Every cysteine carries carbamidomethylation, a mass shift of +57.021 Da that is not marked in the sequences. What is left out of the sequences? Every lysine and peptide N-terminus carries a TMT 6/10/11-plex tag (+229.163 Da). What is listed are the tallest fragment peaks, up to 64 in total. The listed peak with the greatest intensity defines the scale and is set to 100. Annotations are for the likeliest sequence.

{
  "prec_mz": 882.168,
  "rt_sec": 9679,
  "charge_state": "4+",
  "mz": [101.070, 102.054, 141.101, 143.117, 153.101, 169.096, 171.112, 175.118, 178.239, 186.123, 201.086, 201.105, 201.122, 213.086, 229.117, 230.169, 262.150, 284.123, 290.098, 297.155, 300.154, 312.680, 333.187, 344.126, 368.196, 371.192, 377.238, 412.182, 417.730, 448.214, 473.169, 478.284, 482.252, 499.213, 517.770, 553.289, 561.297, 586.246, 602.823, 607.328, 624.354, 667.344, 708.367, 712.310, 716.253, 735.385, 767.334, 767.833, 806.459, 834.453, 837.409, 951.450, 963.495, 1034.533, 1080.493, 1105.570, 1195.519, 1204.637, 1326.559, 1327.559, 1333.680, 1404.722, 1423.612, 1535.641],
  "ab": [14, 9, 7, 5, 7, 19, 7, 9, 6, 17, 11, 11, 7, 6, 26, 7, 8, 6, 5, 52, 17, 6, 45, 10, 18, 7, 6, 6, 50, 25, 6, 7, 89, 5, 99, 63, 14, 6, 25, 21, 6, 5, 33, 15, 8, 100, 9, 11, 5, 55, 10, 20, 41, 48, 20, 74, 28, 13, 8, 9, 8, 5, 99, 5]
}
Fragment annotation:
m/z 175.118: y1 +R
m/z 262.150: y2 +S
m/z 333.187: y3 +A
m/z 448.214: y4 +D
m/z 561.297: y5 +I
m/z 708.367: y6 +F
m/z 837.409: y7 +E
m/z 951.450: y8 +N
m/z 1080.493: y9 +E
m/z 1195.519: y10 +D
m/z 1326.559: y11 +M
m/z 1423.612: y12 +P
m/z 712.310: y12^2
m/z 377.238: b1 +F
m/z 478.284: b2 +T
m/z 607.328: b3 +E
m/z 735.385: b4 +Q
m/z 834.453: b5 +V
m/z 963.495: b6 +E
m/z 1034.533: b7 +A
m/z 1105.570: b8 +A
m/z 1204.637: b9 +V
m/z 1333.680: b10 +E
m/z 1404.722: b11 +A
m/z 767.334: y13-18^2
m/z 767.833: y13-17^2
m/z 806.459: a5
m/z 141.101: int. PA-28
m/z 143.117: int. AV-28
m/z 169.096: int. PA
m/z 171.112: int. AV
m/z 201.086: int. EA
m/z 201.122: int. LS
m/z 213.086: int. DP
m/z 229.117: int. VE
m/z 284.123: int. DPA
m/z 290.098: int. SSD
m/z 297.155: int. PAQ
m/z 300.154: int. VEA
m/z 344.126: int. PMD
m/z 371.192: int. VEAA
m/z 412.182: int. DPAQ
m/z 473.169: int. PMDE
m/z 716.253: int. PMDENE
m/z 101.070: immonium Q
m/z 102.054: immonium E
m/z 230.169: whole tag
m/z 1327.559: y11 13C
Candidate peptides: {"FTEQVEAAVEALSSDPAQPMDENEFIDASR": 0.99}
Monoisotopic mass: 3524.6456 Da | Cleavages seen: 23 of 29 | Source protein: Catenin alpha 1 (CTNNA1, A0ABI7ZCV9) | Protein's organism: Felis catus | Precursor neutral mass: 3524.643 Da | Residues the ladder does not order: L12-Q18

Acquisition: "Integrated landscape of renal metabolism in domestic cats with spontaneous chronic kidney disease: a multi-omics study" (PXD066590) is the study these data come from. The analysed material came from Felis catus. Recorded for this sample: material: kidney cortex. Protease: trypsin. The instrument was Orbitrap Fusion Lumos.